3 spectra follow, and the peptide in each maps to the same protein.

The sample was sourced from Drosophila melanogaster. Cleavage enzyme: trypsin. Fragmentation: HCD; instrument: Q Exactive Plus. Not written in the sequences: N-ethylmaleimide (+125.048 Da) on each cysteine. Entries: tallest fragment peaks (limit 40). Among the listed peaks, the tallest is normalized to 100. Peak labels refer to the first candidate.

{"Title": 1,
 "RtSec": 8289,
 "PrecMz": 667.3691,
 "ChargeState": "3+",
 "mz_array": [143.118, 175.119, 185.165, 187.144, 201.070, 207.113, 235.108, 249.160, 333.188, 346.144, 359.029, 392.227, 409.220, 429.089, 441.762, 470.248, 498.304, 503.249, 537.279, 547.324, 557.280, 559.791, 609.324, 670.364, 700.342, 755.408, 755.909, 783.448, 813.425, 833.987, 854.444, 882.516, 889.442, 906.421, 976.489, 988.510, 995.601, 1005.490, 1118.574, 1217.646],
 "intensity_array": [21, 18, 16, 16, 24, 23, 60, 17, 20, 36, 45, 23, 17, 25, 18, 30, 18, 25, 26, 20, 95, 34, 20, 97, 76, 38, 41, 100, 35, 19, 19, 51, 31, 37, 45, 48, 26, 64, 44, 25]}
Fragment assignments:
y7	783.448
y6	670.364
y5	557.280
b9	1005.490
a2	235.108
y8	882.516
b10	1118.574
b8	906.421
b10^2	559.791
y4	470.248
y9	995.601
b11	1217.646
b9^2	503.249
y7^2	392.227
y3	333.188
b11^2	609.324
b16-NH3^2	854.444
y1	175.119
y8^2	441.762
y9^2	498.304
Candidate sequences: {"DFEDKSALVLVILSHGTR": "confident, 99%"}

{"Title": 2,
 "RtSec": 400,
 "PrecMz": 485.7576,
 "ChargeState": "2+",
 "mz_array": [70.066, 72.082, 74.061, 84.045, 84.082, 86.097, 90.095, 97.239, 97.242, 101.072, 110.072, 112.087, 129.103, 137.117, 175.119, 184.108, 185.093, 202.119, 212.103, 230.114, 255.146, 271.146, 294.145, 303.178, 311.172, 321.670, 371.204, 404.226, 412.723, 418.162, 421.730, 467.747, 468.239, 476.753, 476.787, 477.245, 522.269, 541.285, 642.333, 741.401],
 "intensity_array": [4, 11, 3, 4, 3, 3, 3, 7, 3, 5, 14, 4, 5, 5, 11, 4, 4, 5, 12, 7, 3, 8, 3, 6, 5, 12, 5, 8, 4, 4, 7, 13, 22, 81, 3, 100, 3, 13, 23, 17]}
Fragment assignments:
p-NH3^2	477.245
p-H2O^2	476.753
y5	642.333
y6	741.401
immonium H	110.072
y4	541.285
b2-H2O	212.103
y5^2	321.670
y1	175.119
immonium V	72.082
y3	404.226
y4^2	271.146
b2	230.114
y7^2	421.730
y2	303.178
a2	202.119
b3-H2O	311.172
a1	101.072
y6^2	371.204
immonium Q-NH3	84.045
y7-H2O^2	412.723
immonium R-NH3	112.087
immonium T	74.061
Candidate sequences: {"QTVTHTQR": "confident, 99%"}

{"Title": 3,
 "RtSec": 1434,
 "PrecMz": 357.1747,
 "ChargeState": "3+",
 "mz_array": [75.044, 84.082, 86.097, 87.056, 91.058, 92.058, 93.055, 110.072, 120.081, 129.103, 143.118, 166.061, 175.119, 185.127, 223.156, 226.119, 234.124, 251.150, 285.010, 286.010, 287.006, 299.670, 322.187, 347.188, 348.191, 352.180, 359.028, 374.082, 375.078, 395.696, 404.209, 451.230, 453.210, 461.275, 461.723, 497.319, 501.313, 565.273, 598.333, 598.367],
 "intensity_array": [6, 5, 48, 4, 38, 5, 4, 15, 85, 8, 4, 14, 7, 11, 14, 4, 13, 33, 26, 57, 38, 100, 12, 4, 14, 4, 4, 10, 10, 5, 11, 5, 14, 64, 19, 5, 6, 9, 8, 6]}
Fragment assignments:
immonium F	120.081
y7^2	461.723
y7-NH3^2	453.210
y2	322.187
y6^2	404.209
y4	565.273
y1	175.119
y6-NH3^2	395.696
immonium K-NH3	84.082
y3	451.230
immonium N	87.056
y3^2	226.119
y5^2	347.188
Candidate sequences: {"FDNKNEFR": "confident, 99%"}

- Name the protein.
  DREAM (Strica, Q7KHK9).

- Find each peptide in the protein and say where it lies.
  QTVTHTQR (62-69), FDNKNEFR (323-330), DFEDKSALVLVILSHGTR (373-390).

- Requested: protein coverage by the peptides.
  34 of 527 residues (6%).